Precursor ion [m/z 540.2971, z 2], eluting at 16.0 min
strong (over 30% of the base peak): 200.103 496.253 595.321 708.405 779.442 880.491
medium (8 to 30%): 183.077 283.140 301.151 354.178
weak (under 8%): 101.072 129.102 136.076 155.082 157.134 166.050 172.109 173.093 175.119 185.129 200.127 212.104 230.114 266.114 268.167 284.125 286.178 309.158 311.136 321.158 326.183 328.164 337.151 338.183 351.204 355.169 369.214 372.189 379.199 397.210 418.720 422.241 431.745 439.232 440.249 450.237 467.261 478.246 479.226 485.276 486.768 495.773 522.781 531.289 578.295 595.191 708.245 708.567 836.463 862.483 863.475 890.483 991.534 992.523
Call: AQTAIVGTYR (prob. 0.99)
Mods: none
Elemental formula: C47H78N14O15
Mass error: +2.3 ppm
Matched intensity: 87%
Bond coverage: 8 of 9
Order not fixed by the main ion series: A1-Q2
Matched peaks: y1 at 175.119, y2 at 338.183, y3 at 439.232, y4 at 496.253, y5 at 595.321, y6 at 708.405, y7 at 779.442, y8 at 880.491, b2 at 200.103, b3 at 301.151, b4 at 372.189, b5 at 485.276, y2-NH3 at 321.158, y4-H2O at 478.246, y4-NH3 at 479.226, y5-NH3 at 578.295, y8-H2O at 862.483, y8-H2O(2+) at 431.745, y9-H2O(2+) at 495.773, b2-NH3 at 183.077, b3-H2O at 283.140, b3-NH3 at 284.125, b4-H2O at 354.178, b5-H2O at 467.261, a2 at 172.109, p-H2O(2+) at 531.289, internal TA-H2O at 155.082, internal AI-CO at 157.134, internal TA at 173.093, internal AI at 185.129, internal QT-H2O at 212.104, internal QT at 230.114, internal TAI-H2O at 268.167, internal TAI at 286.178, immonium Q at 101.072, immonium Y at 136.076

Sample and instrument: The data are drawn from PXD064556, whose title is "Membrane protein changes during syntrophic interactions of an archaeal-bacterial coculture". Species in the dataset: Nitratidesulfovibrio vulgaris str. Hildenborough and Methanococcus maripaludis S2. Sample details: treatment: monoculture; material: whole cells; medium: CCMA medium, anaerobic, 37 °C; time: stationary phase. The proteins were cleaved with trypsin. Fragmentation was carried out by HCD, with Orbitrap Exploris 480 as the instrument.